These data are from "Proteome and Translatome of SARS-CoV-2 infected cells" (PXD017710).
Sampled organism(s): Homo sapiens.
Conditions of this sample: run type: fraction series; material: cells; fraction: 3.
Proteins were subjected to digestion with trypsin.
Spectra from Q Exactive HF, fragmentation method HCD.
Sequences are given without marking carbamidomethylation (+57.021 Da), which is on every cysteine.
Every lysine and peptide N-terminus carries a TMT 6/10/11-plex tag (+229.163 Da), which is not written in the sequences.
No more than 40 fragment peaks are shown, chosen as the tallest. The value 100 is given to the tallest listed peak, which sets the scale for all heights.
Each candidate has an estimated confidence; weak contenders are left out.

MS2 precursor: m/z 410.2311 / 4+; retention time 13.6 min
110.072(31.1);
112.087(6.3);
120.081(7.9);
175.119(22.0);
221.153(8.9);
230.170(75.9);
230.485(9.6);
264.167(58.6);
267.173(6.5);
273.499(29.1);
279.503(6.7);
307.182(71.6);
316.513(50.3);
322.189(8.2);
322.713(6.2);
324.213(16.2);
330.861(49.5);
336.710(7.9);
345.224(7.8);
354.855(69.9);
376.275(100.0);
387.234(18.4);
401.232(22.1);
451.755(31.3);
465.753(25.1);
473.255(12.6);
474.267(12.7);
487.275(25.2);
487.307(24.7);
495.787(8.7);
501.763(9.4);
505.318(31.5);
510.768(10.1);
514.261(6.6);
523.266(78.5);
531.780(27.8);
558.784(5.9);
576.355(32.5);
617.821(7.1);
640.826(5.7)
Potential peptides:
- FRREEDAEK [99%]
Modifications: only the fixed ones
Molecular formula: C65[13C]8H118N18[15N]2O22
Mass error: +0.9 ppm
Share of listed intensity explained: 60%
Backbone bonds with an ion: 7 of 8
Source protein: Splicing factor U2AF 35 kDa subunit (U2AF1, Q01081)
Location: 117-125
Precursor neutral mass: 1636.895 Da
Peak annotations:
- 376.275: y(1)
- 505.318: y(2)
- 576.355: y(3)
- 267.173: b(2)++
- 345.224: b(3)++
- 230.485: b(3)+++
- 273.499: b(4)+++
- 474.267: b(5)++
- 316.513: b(5)+++
- 531.780: b(6)++
- 354.855: b(6)+++
- 487.307: y(2)-H2O
- 336.710: b(3)-NH3++
- 401.232: b(4)-NH3++
- 465.753: b(5)-NH3++
- 523.266: b(6)-NH3++
- 558.784: b(7)-NH3++
- 112.087: R-NH3 immonium
- 120.081: F immonium
- 230.170: whole tag